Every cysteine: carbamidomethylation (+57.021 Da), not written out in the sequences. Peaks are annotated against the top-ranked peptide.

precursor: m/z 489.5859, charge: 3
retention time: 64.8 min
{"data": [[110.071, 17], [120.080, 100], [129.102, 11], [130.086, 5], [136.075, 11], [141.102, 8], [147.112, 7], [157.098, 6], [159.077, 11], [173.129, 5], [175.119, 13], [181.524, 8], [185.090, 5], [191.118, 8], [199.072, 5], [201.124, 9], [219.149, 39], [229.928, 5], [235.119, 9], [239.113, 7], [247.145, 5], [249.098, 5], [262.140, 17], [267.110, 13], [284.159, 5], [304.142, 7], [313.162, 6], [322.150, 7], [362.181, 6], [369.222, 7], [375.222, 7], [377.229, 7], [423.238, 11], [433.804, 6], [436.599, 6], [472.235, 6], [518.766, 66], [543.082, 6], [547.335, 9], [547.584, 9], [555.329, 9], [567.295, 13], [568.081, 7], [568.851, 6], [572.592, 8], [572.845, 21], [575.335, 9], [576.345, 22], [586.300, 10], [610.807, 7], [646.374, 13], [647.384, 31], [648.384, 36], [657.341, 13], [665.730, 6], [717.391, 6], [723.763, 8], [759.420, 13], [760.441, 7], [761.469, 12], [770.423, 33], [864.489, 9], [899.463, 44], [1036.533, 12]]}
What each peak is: 175.119 y1 +R, 423.238 y3 +TF, 586.300 y4 +Y, 657.341 y5 +A, 770.423 y6 +L, 899.463 y7 +E, 1036.533 y8 +H, 518.766 y8^2, 567.295 y9^2 +P, 610.807 y10^2 +S, 247.145 b2 +FV, 219.149 a2, 235.119 internal PH, 239.113 internal HE-CO, 249.098 internal HE-H2O, 267.110 internal HE, 284.159 internal VSP, 304.142 internal SPH-H2O, 322.150 internal SPH, 110.071 Imm-H, 120.080 Imm-F, 136.075 Imm-Y
Suggested sequence: FVSPHELAYTFR
Confidence: confident, 99%
Could also be: none close
PTMs: none
Precursor error: +0.3 ppm
Bonds covered: 9 of 11
Measured neutral mass: 1465.736 Da
Order taken from the database: F1-V2, T10-F11

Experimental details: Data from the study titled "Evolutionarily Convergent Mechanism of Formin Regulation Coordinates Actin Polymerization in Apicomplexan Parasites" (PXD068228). The sample originates from Toxoplasma gondii ME49. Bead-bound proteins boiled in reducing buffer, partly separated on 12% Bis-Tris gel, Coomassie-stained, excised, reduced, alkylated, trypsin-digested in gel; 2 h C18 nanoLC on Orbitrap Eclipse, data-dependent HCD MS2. Recorded for this sample: strain: ME49; extract: in-gel tryptic digest. Digestion enzyme: trypsin. For these measurements the instrument was Orbitrap Eclipse.